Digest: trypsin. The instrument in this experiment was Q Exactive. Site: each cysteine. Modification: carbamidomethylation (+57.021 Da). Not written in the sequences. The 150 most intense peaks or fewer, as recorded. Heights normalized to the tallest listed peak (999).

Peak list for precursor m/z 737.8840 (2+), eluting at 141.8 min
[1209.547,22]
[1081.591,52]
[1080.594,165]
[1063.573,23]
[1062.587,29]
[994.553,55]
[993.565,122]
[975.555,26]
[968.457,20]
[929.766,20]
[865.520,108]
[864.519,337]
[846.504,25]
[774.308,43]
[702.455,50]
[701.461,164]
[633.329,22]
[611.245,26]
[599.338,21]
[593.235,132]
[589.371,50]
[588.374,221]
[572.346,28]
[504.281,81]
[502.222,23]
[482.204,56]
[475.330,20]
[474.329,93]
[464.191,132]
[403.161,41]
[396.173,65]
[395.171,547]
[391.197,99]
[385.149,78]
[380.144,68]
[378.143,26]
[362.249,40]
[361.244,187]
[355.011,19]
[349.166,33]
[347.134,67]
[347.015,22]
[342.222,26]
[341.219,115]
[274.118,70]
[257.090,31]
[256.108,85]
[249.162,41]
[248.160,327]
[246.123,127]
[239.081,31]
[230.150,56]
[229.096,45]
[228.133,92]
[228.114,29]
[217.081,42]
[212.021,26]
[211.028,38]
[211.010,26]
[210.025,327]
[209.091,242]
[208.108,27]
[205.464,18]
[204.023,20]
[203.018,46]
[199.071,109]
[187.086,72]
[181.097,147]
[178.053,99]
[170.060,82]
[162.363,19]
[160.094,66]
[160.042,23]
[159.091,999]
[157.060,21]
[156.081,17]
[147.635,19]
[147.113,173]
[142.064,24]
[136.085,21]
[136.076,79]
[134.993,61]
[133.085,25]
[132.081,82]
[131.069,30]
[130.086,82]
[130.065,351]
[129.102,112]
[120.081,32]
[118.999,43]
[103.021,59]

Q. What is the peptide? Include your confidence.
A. (-17.03)-QPWSEYINLLTK, 99%

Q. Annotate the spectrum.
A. 129.102 y1-18, 130.086 y1-17, 136.076 Imm-Y, 147.113 y1, 159.091 Imm-W, 160.094 Imm-W M+1, 181.097 a2, 199.071 int(SE-18), 209.091 b2, 217.081 int(SE), 228.133 int(IN), 230.150 y2-18, 246.123 int(WS-28), 248.160 y2, 249.162 y2 M+1, 256.108 int(WS-18), 274.118 int(WS), 341.219 int(INL), 342.222 int(INL) M+1, 361.244 y3, 362.249 y3 M+1, 378.143 b3-17, 380.144 int(SEY), 385.149 int(WSE-18), 391.197 int(YIN), 395.171 b3, 396.173 b3 M+1, 403.161 int(WSE), 464.191 b4-18, 474.329 y4, 475.330 y4 M+1, 482.204 b4, 504.281 int(YINL), 588.374 y5, 593.235 b5-18, 611.245 b5, 701.461 y6, 774.308 b6, 846.504 y7-18, 864.519 y7, 865.520 y7 M+1, 975.555 y8-18, 993.565 y8, 1062.587 y9-18, 1063.573 y9-17, 1080.594 y9, 1081.591 y9 M+1